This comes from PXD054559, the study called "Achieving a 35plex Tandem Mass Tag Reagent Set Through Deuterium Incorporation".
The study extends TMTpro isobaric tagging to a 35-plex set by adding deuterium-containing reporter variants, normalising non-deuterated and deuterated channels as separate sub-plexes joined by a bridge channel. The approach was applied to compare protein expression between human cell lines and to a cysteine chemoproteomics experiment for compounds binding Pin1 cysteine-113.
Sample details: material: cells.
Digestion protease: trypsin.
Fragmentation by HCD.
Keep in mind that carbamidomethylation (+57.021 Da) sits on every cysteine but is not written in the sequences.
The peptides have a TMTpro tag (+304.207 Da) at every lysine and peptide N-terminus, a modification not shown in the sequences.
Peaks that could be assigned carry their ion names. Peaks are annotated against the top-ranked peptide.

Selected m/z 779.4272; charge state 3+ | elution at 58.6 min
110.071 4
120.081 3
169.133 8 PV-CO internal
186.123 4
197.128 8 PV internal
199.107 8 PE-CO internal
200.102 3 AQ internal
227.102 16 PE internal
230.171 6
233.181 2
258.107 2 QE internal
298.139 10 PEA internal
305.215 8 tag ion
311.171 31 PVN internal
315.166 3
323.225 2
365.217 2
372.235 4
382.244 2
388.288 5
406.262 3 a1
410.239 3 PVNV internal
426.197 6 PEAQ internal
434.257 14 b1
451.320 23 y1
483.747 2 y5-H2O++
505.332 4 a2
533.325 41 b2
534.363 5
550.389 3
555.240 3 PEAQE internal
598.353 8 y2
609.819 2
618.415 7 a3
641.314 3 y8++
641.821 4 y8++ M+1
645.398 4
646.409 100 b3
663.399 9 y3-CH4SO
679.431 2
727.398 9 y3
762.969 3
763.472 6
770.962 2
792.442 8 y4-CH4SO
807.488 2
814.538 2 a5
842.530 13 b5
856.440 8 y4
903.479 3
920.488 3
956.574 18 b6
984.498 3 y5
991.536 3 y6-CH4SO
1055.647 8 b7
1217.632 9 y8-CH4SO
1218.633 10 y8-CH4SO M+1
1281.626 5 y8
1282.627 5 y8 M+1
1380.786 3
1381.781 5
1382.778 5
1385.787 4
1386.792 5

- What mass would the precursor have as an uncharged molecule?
  Neutral mass = 3 × (m/z − 1.00728) = 2335.260 Da.

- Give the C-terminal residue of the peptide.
  It is lysine (K).

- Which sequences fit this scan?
  EVIPVNVPEAQEEM(ox)K
P(correct): 99%

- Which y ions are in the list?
  y1, y2, y3, y4, y5 and y8.

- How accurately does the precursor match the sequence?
  Theory gives m/z 779.4270; the error is then +0.3 ppm.

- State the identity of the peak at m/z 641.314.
  The annotation at m/z 641.314 is y8++, which stands for the last 8 residues (PEAQEEMK), charge 2+.